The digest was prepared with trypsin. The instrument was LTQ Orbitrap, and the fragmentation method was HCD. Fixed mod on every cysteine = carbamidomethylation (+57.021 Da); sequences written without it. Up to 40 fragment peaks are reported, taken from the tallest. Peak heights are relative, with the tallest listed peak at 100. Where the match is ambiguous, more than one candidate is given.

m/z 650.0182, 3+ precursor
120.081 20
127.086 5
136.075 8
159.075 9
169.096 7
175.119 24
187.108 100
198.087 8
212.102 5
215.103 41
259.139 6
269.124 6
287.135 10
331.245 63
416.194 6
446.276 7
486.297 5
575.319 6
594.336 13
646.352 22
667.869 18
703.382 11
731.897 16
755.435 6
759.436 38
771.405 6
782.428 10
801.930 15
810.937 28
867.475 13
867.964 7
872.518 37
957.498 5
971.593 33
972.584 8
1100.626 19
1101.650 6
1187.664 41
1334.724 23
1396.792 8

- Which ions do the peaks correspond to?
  {"187.108": "a2", "331.245": "y2", "1187.664": "y10", "215.103": "b2", "759.436": "y6", "872.518": "y7", "971.593": "y8", "810.937": "y15^2", "175.119": "y1", "1334.724": "y11", "646.352": "y5", "120.081": "Imm-F", "1100.626": "y9", "667.869": "y11^2", "731.897": "y13^2", "801.930": "y15-H2O^2", "867.475": "y16^2", "594.336": "y10^2", "703.382": "y12^2", "287.135": "GTGA internal", "782.428": "y14^2", "159.075": "GT internal", "446.276": "y3", "575.319": "y4", "486.297": "y8^2"}

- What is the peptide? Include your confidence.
  - DVLGTGAFSEVILAEDK(me2)R | 90%

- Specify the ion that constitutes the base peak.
  Peak m/z 187.108 -> a2: the first 2 residues (DV), charge 1+, minus CO.